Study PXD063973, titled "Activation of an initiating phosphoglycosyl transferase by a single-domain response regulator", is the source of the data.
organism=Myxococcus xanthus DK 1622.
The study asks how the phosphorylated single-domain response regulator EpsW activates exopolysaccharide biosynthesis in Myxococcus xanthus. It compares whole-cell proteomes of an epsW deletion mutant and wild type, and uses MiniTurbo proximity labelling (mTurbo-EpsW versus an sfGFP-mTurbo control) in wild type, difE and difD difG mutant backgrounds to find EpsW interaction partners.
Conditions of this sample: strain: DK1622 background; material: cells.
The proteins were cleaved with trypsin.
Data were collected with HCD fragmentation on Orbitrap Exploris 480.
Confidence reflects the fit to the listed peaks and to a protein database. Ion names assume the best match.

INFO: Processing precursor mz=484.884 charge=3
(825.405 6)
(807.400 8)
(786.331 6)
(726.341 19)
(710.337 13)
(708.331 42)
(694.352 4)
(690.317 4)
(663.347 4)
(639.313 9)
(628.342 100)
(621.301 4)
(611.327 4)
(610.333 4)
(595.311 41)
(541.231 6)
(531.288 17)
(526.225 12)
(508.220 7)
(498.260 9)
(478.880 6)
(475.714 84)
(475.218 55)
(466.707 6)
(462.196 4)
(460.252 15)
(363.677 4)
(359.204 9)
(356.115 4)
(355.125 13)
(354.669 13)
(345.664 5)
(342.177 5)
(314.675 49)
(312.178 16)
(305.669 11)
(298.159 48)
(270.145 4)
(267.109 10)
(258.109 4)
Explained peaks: {"y7++": 462.196, "precursor-H2O+++": 478.880, "y9++": 541.231, "y6": 786.331}
Candidate: QGSVSAHYDMMAR (probable, 90%)
Mods: none
Elemental formula: C59H93N19O20S2
Calculated mass: 1451.6286 Da
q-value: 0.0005
Protein match: Polyketide synthase (MXAN_4297, Q1D4F1)
Position in protein: 1067-1079
Taxon: Myxococcus xanthus
Likely also present: HETGTLSVPATPSR, charge 3, m/z 484.92; its peaks: b2 267.109, y3 359.204, y4 460.252, b5 526.225, y5 531.288, y6 628.342, b6 639.313, b7 726.341, b8 825.405